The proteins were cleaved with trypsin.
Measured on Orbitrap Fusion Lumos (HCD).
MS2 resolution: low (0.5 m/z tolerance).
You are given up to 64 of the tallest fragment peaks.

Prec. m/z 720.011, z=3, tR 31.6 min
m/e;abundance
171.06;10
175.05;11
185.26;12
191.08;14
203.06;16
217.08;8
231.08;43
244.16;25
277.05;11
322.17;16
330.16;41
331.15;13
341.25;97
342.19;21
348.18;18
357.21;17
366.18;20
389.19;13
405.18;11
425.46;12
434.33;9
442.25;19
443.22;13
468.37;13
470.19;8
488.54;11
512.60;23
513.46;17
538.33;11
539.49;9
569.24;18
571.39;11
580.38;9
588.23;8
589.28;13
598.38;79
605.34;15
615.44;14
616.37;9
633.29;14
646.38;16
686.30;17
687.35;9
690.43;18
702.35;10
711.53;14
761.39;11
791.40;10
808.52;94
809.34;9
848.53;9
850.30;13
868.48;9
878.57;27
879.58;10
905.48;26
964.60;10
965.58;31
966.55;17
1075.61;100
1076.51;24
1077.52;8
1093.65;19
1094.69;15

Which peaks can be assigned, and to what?
244.16 (y2 +PK), 341.25 (y3 +P), 442.25 (y4 +T), 589.28 (y5 +F), 690.43 (y6 +T), 791.40 (y7 +T), 878.57 (y8 +S), 965.58 (y9 +S), 1093.65 (y10 +Q), 964.60 (y17(2+)), 231.08 (b2 +TE), 330.16 (b3 +V), 686.30 (b6 +IQD), 588.23 (b10-H2O(2+)), 203.06 (a2), 571.39 (b5 or y5-H2O), 687.35 (b6 iso1), 879.58 (y8 iso1), 966.55 (y9 iso1), 1094.69 (y10 iso1)

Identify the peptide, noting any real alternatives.
TEVIQDYSEQSSTTFTPPK
Certainty: firm, 99%
Close rivals: none

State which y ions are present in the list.
y2, y3, y4, y5, y6, y7, y8, y9, y10 and y17.

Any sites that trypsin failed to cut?
None were missed.

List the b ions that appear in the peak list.
b2, b3 and b6.

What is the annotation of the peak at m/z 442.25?
Peak m/z 442.25 -> y4: the last 4 residues (TPPK), charge 1+.